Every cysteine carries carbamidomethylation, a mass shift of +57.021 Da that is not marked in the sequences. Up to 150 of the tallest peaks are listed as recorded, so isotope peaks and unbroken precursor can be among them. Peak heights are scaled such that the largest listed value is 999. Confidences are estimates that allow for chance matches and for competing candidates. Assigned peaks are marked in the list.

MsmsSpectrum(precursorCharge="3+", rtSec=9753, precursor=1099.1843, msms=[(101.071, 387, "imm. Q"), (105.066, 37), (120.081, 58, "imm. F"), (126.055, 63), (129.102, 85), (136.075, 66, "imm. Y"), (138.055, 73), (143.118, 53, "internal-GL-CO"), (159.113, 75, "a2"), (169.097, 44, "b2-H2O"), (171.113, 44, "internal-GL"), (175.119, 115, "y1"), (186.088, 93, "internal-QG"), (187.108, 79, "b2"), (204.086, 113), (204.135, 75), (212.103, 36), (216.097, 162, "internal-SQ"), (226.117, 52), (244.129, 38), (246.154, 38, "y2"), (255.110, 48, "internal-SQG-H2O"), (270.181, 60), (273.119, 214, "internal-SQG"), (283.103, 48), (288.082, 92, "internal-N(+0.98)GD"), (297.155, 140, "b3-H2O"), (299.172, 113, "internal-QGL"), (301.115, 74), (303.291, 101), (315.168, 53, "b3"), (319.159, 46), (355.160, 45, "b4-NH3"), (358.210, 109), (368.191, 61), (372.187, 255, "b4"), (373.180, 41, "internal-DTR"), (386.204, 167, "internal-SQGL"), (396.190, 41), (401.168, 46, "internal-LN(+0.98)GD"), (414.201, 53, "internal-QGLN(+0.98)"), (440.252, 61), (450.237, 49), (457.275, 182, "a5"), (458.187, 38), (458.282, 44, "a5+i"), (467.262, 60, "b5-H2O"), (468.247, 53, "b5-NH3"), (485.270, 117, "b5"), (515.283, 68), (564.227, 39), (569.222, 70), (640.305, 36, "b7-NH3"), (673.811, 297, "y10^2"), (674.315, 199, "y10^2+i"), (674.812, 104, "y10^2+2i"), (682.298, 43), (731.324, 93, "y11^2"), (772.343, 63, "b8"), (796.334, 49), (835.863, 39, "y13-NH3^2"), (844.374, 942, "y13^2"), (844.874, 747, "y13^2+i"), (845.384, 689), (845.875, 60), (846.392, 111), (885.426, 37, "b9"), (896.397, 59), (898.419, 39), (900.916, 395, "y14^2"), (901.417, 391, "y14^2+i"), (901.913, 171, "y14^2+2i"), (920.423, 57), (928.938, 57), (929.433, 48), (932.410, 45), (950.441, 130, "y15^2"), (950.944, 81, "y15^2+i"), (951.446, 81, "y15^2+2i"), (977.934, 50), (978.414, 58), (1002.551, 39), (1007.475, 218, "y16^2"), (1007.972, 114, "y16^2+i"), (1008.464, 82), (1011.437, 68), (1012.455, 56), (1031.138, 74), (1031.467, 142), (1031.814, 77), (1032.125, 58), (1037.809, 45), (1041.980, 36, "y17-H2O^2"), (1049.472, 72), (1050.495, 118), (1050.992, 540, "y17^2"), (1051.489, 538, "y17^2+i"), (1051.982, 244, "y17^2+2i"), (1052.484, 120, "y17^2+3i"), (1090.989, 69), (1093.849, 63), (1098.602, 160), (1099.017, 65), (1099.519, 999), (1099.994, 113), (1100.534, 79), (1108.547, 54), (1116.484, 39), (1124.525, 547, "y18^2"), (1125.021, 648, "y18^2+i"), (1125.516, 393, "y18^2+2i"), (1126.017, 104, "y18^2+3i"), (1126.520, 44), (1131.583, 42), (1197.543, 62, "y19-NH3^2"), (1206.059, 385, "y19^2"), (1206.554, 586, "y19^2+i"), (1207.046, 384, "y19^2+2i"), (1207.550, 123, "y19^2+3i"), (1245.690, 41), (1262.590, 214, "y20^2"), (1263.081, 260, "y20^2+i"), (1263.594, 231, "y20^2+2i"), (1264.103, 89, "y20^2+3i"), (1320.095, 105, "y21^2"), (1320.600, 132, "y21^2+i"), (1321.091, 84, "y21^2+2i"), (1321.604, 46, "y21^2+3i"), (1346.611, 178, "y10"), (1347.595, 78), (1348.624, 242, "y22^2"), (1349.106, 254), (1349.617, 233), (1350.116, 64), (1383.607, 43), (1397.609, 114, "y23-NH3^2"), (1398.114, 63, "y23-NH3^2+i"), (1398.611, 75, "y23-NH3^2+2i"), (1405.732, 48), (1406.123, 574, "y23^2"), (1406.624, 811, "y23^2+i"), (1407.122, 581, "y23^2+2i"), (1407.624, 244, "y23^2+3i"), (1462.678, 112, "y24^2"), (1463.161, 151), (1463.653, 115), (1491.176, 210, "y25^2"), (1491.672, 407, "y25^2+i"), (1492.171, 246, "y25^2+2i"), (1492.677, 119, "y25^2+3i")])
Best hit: VSQGLN(+0.98)GDLYFSNVLPEDTREDYICYAR, probability 90%
Elemental formula: C144H215N37O50S | Calculated mass: 3294.5139 Da | Intensity explained: 73% | Cleavages seen: 18 of 27 | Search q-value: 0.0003 | Source protein: Neuronal cell adhesion molecule (NRCAM, Q92823) | Taxon: Homo sapiens

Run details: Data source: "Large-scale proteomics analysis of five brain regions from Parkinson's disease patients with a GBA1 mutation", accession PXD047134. Organism: Homo sapiens. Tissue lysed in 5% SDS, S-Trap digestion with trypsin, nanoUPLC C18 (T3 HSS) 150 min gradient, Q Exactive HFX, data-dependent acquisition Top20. Conditions of this sample: material: brain tissue; clinical group: idiopathic Parkinson's disease. The sample was digested using trypsin. The peptide ions were fragmented by HCD.